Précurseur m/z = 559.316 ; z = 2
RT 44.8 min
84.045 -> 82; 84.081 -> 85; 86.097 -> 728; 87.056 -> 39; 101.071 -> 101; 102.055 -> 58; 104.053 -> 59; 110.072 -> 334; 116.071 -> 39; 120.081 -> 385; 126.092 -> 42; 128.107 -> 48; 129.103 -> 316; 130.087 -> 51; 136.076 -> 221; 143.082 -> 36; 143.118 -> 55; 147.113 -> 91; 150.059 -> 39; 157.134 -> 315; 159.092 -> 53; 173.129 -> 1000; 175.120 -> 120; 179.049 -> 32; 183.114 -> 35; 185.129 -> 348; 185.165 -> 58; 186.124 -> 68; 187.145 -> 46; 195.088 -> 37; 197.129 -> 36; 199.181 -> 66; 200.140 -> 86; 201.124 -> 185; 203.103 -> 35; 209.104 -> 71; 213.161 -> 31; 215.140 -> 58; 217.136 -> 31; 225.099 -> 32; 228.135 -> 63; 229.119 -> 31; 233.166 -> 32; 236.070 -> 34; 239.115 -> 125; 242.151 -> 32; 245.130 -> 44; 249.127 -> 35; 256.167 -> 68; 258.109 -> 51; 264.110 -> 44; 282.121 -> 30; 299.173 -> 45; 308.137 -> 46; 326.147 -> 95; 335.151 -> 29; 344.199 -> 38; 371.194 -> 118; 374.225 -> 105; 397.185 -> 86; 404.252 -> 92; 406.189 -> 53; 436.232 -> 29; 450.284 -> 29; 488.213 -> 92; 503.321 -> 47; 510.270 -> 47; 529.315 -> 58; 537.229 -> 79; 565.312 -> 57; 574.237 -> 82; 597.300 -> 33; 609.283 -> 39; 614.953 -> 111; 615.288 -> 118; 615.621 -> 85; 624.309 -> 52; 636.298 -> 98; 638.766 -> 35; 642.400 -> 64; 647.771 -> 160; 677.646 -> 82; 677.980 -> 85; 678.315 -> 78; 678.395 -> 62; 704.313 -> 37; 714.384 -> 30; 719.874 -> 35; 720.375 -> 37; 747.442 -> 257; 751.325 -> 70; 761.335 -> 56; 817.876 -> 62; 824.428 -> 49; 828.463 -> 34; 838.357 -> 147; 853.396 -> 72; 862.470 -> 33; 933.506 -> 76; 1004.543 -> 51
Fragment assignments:
84.081: immonium K-17
86.097: immonium L/I
120.081: immonium F
157.134: a2
185.129: b2
201.124: y2-18
256.167: b3
258.109: int. AAD
344.199: int. PFV
371.194: b4
374.225: y7^2
404.252: y4
503.321: y5
529.315: int. PFVGK
597.300: b6-18
642.400: int. PFVGKL
714.384: b7
747.442: y7
862.470: y8
933.506: y9
1004.543: y10
Proposed peptide: IAADPFVGKLS
Est. probability: 0.99
Close rivals: none
PTMs: none; Theoretical neutral mass: 1116.6179 Da; Backbone bonds with an ion: 6 of 10; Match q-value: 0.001; Precursor neutral mass: 1116.617 Da

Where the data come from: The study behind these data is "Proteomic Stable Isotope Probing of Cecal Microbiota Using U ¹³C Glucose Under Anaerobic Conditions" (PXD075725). Conditions of this sample: organism: mouse cecal microbiota; treatment: 100% U-13C glucose labelling; medium: deoxygenated M9 medium with 0.3 g/L sodium thioglycolate; setting: anaerobic incubation. For digestion, trypsin was used. Peptides were fragmented with HCD and the spectra were recorded on Orbitrap Fusion Lumos.